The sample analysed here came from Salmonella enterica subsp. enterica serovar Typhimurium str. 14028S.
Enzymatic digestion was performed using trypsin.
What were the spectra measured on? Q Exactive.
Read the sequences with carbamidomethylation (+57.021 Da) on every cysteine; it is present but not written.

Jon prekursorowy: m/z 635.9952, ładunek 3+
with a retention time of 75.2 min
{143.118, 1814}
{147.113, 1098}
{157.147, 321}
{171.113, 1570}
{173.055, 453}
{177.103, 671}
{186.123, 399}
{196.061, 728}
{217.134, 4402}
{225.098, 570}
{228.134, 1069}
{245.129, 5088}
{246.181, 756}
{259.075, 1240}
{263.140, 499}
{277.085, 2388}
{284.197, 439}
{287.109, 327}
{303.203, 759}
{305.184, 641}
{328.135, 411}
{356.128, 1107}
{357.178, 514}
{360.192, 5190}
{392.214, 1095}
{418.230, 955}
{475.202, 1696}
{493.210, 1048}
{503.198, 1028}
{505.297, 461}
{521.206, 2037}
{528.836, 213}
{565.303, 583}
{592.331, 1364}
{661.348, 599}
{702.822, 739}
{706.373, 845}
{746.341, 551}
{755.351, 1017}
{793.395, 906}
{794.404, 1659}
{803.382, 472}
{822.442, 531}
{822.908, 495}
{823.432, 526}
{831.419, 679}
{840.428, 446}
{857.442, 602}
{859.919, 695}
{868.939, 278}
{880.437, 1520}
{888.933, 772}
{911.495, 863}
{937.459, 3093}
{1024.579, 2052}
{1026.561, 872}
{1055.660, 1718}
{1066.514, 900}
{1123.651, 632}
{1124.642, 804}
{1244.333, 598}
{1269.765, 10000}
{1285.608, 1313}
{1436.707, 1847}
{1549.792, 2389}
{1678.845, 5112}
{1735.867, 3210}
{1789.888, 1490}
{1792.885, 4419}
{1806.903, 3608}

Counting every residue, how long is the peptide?
Residues: 19.

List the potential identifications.
1) VALLSHSNFGSSNSLSASK [0.99]

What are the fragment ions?
143.118	a_2
147.113	y_1
171.113	b_2
284.197	b_3
305.184	y_3
392.214	y_4
505.297	y_5
592.331	y_6
702.822	y_14-H2O^2
706.373	y_7
746.341	y_15-H2O^2
755.351	y_15^2
803.382	y_16-NH3^2
822.442	b_8
859.919	y_17-NH3^2
880.437	y_9
937.459	y_10
1066.514	y_11-H2O
1285.608	y_13
1735.867	y_17
1789.888	y_18-NH3
1806.903	y_18

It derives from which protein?
NADP-dependent malic enzyme (maeB, Q9ZFV8, Salmonella typhimurium), residues 629 to 647; it is shared, with other genes numbering 20.

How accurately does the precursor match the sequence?
The error is +2.4 ppm, given a calculated m/z of 635.9937.